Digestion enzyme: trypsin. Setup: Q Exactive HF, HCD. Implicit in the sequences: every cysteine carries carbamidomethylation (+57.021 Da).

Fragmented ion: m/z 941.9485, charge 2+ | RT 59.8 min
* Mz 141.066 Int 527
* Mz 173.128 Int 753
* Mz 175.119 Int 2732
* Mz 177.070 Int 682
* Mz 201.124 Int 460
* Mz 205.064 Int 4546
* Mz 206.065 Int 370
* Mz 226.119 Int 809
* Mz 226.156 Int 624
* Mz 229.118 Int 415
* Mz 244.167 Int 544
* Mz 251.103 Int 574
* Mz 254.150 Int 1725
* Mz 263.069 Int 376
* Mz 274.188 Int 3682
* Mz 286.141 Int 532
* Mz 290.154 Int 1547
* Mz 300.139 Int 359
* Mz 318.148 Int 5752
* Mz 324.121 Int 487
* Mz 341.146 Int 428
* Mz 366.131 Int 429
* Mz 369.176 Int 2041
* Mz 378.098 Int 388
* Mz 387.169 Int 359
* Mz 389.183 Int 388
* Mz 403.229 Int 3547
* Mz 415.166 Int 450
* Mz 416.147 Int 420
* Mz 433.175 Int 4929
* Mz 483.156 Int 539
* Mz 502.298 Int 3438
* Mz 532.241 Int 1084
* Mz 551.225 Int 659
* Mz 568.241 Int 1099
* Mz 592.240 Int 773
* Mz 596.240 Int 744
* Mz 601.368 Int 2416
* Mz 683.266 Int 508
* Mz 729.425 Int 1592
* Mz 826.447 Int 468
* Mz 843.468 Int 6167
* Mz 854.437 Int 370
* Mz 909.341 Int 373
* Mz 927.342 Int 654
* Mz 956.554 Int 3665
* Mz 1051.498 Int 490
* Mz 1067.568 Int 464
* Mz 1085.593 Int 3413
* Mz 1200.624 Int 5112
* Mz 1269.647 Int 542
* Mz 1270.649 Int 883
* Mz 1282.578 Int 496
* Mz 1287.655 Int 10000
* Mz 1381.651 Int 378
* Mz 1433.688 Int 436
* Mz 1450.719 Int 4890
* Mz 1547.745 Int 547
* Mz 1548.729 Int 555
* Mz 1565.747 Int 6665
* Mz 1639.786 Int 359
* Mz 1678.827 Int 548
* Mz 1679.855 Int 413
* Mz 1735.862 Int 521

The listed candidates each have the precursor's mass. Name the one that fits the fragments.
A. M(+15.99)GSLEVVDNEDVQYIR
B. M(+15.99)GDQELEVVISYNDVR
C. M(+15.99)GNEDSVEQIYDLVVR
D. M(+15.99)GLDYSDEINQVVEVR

Candidate D, M(+15.99)GLDYSDEINQVVEVR. b and y ion matches: 4 for A, 5 for B, 6 for C and 21 for D.

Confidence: very strong
Peak identities:
  141.07 b2-CH4SO
  175.12 y1
  177.07 a2
  201.12 LD-CO internal
  205.06 b2
  229.12 LD internal
  251.10 YS internal
  254.15 b3-CH4SO
  274.19 y2
  286.14 GLD internal
  290.15 a3
  300.14 b3-H2O
  318.15 b3
  366.13 DYS internal
  369.18 b4-CH4SO
  403.23 y3
  415.17 b4-H2O
  433.18 b4
  502.30 y4
  532.24 b5-CH4SO
  568.24 a5
  596.24 b5
  601.37 y5
  683.27 b6
  729.43 y6
  826.45 y7-NH3
  843.47 y7
  927.34 b8
  956.55 y8
  1085.59 y9
  1200.62 y10
  1269.65 y11-H2O
  1287.66 y11
  1433.69 y12-NH3
  1450.72 y12
  1547.75 y13-H2O
  1548.73 y13-NH3
  1565.75 y13
  1678.83 y14
  1735.86 y15